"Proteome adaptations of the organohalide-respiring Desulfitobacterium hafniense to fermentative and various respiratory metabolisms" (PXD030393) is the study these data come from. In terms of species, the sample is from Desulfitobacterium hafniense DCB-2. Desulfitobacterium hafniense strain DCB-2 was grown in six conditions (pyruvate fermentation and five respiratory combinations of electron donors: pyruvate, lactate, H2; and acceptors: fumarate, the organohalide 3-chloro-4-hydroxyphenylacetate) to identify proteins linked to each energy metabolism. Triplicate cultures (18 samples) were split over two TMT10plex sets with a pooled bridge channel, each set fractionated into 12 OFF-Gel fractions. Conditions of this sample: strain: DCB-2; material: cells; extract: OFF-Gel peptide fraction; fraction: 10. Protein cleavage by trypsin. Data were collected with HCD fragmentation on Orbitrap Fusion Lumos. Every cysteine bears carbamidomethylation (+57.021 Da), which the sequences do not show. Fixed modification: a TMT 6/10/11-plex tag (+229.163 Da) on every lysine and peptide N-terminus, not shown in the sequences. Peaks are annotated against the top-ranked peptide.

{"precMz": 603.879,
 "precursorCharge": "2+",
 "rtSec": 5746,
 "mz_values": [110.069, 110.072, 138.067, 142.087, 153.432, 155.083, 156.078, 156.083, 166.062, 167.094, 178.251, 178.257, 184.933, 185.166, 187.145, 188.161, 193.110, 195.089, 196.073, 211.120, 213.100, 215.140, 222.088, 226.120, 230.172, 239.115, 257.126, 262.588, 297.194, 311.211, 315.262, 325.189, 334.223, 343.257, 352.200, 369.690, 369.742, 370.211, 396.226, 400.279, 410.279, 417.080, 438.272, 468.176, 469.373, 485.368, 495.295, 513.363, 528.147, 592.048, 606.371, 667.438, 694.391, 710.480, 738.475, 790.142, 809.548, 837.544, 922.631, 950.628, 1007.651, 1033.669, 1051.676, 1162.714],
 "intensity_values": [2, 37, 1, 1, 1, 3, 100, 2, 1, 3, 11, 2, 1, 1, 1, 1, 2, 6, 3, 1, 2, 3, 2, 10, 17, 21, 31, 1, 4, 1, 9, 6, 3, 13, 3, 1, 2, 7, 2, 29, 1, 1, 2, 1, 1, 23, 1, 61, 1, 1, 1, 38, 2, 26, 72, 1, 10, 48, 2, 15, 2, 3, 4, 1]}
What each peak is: 156.078 (y1 +H), 257.126 (y2 +T), 370.211 (y3 +L), 694.391 (y7), 343.257 (b1 +I), 400.279 (b2 +G), 513.363 (b3 +L), 667.438 (b5 +PG), 738.475 (b6 +A), 837.544 (b7 +V), 950.628 (b8 +L), 1051.676 (b9 +T), 138.067 (y1-H2O), 239.115 (y2-H2O), 352.200 (y3-H2O), 1033.669 (b9-H2O), 315.262 (a1), 485.368 (a3), 710.480 (a6), 809.548 (a7), 922.631 (a8), 155.083 (int. PG), 187.145 (int. LT-CO), 215.140 (int. LT), 226.120 (int. PGA), 325.189 (int. GLPG), 438.272 (int. PGAVL), 110.072 (immonium H), 230.172 (tag ion)
Sequence: IGLPGAVLTH
Match probability: 0.99
Theoretical neutral mass: 1205.7335 Da
Share of listed intensity explained: 89%
Bond coverage: 8 of 9
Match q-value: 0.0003
Protein's organism: Desulfitobacterium hafniense
Measured neutral mass: 1205.743 Da
Cleavage: one end was not made by the enzyme